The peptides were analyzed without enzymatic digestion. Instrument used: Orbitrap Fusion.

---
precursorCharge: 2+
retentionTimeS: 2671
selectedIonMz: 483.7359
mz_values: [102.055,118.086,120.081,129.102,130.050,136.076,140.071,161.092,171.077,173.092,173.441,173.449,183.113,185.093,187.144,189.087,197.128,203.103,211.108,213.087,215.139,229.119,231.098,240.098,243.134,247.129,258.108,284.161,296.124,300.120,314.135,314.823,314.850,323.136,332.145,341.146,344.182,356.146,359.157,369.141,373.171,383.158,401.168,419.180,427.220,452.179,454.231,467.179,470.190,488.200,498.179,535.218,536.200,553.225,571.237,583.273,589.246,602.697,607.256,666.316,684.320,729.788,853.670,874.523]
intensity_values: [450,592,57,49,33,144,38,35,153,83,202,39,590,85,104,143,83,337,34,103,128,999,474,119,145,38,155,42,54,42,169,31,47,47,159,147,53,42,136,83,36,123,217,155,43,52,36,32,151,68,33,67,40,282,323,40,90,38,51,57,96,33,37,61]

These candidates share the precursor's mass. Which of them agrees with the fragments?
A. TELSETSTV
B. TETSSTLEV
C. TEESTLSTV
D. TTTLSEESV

B. The matched b and y ions number 3 for A, 6 for B, 2 for C and 2 for D.

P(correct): 99%
Fragment ions: 118.086: y1+ | 247.129: y2+ | 231.098: b2+ | 332.145: b3+ | 419.180: b4+ | 607.256: b6+ | 229.119: y2-H2O+ | 213.087: b2-H2O+ | 314.135: b3-H2O+ | 401.168: b4-H2O+ | 488.200: b5-H2O+ | 589.246: b6-H2O+ | 203.103: a2+ | 161.092: internal TS-CO | 171.077: internal TS-H2O | 187.144: internal TL-CO | 189.087: internal TS | 197.128: internal TL-H2O | 215.139: internal TL | 243.134: internal LE | 344.182: internal TLE | 102.055: immonium E